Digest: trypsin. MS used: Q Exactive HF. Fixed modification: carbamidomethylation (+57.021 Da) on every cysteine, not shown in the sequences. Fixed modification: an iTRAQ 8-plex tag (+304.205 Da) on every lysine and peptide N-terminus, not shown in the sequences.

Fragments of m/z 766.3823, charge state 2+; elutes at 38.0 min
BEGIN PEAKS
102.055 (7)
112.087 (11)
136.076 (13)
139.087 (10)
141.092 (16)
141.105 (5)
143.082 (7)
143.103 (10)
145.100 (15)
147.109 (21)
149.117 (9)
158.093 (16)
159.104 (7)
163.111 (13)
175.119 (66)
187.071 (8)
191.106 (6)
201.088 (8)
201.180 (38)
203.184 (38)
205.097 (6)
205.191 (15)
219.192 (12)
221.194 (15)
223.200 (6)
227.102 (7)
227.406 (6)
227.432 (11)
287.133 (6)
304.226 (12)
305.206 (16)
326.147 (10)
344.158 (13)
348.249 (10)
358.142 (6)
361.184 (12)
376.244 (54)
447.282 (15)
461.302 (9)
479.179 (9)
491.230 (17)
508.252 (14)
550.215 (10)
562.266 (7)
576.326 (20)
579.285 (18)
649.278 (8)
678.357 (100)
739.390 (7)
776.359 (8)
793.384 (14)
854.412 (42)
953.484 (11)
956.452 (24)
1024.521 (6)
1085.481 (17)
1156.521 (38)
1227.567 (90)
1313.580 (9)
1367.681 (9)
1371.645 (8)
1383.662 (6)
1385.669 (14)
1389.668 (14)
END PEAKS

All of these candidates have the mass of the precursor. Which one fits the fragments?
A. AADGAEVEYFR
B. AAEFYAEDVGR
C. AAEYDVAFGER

The answer is C. In terms of matched b and y ions, the counts are 5 for A, 7 for B and 16 for C.

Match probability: 0.99
What each peak is:
678.357: y6
175.119: y1
376.244: b1
854.412: b5
1156.521: y10
956.452: y8
576.326: b3
579.285: y5
491.230: y4-NH3
1085.481: y9
158.093: y1-NH3
447.282: b2
793.384: y7
508.252: y4
344.158: y3-NH3
136.076: imm. Y
361.184: y3
112.087: imm. R-NH3
953.484: b6
348.249: a1
479.179: internal AEYD
187.071: internal GE
201.088: internal AE
776.359: y7-NH3
562.266: y5-NH3
102.055: imm. E
739.390: b4
205.097: internal FG
1024.521: b7
287.133: y2-NH3